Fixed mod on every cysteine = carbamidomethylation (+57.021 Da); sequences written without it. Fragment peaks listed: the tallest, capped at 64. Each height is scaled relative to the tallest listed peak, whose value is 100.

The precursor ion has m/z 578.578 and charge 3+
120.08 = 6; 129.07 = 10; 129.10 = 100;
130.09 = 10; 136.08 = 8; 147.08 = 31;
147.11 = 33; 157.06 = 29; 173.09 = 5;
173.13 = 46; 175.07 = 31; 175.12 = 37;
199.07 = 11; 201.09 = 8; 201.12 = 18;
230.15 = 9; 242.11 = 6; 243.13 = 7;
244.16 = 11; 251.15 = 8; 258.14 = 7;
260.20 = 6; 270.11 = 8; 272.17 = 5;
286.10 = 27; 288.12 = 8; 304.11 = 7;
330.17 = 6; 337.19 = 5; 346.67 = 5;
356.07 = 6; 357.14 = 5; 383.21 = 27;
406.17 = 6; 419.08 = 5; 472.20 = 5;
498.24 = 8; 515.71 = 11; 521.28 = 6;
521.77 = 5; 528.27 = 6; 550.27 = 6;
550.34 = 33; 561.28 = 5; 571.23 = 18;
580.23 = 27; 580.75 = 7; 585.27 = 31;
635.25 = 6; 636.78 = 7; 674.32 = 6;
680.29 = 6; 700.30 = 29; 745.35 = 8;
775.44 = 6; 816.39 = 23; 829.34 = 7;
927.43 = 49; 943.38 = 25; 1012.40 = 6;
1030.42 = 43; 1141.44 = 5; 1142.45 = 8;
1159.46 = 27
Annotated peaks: {"y1": 175.12, "y3": 383.21, "y4": 498.24, "y5": 585.27, "y6": 700.30, "y7": 829.34, "y8": 943.38, "y8^2": 472.20, "y9": 1030.42, "y9^2": 515.71, "y10": 1159.46, "y10^2": 580.23, "y11^2": 636.78, "y12^2": 680.29, "b2": 175.07, "b3": 304.11, "y7-18^2": 406.17, "y9-18": 1012.40, "y10-18": 1141.44, "y10-18^2": 571.23, "b2-18": 157.06, "b3-18": 286.10, "b4-18": 357.14, "a2": 147.08, "int. EA-28": 173.09, "int. SI-28": 173.13, "int. EA": 201.09, "int. SI": 201.12, "int. IE": 243.13, "int. SEA-18": 270.11, "int. SEA": 288.12, "int. SIE": 330.17}
Sequence: SSEASIESNEDSDHAR
Probability correct: 99%
Alternative assignments: none found
Modifications: none; Elemental formula: C66H104N22O33; Bond coverage: 13 of 15; From protein: Ankyrin repeat and SAM domain-containing protein 3 (Anks3, Q9CZK6); Organism: Mus musculus; Residues the ladder does not order: H14-A15

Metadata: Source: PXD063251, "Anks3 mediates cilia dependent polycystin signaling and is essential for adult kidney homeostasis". Species sampled: Mus musculus. Sample conditions: strain: Pkd1 flox/flox; Pax8rtTA; TetOCre; material: primary kidney cell culture; extract: anti-Anks3 immunoprecipitate, 75 kDa gel band. The peptides result from digestion with trypsin. Mass spectrometer used: Q Exactive Plus.